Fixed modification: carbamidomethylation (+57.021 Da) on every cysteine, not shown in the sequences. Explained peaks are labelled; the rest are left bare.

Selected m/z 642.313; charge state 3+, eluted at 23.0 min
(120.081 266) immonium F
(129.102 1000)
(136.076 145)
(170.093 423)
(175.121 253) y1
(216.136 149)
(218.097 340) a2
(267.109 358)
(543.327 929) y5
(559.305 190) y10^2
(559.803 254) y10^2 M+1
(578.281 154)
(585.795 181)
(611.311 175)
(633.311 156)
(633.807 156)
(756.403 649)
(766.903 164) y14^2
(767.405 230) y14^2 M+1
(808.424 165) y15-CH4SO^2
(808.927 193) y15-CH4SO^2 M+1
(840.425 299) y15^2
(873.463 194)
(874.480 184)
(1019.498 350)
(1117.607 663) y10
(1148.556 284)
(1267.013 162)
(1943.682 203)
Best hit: NMM[+15.9949]GETKPFDSKPGTIR (0.85) / other (0.15)
Modifications: oxidation on M3
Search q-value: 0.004
Precursor neutral mass: 1923.917 Da

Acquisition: Cleavage enzyme: trypsin. Measurements were performed with Q Exactive HF as the instrument.